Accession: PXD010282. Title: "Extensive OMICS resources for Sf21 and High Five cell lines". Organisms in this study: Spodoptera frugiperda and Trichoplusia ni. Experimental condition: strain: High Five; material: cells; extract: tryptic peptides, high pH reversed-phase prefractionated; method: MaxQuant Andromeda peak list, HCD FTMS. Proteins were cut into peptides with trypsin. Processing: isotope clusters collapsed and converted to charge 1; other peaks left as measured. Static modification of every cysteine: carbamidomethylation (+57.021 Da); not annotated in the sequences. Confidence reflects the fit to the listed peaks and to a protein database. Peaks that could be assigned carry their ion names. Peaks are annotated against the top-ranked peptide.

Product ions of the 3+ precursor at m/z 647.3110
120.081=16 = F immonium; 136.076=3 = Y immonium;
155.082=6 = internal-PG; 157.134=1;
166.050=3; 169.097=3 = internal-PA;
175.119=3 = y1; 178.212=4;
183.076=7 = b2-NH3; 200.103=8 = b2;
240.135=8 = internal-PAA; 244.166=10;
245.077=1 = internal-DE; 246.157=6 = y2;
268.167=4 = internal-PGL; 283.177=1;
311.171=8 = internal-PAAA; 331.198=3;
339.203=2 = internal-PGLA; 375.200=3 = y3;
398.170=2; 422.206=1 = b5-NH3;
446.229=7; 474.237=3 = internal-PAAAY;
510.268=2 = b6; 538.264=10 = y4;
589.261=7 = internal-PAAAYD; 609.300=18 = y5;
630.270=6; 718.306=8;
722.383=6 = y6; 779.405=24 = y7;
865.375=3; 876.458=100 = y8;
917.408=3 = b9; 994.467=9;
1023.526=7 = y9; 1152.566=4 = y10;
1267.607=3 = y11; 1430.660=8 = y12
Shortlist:
1. AQPAAAYDEFPGLAYEAR (prob. 0.99)
Modifications: none
Molecular formula: C88H126N22O28
Precursor mass error: -0.0 ppm
Organism: Trichoplusia ni
Measured neutral mass: 1938.911 Da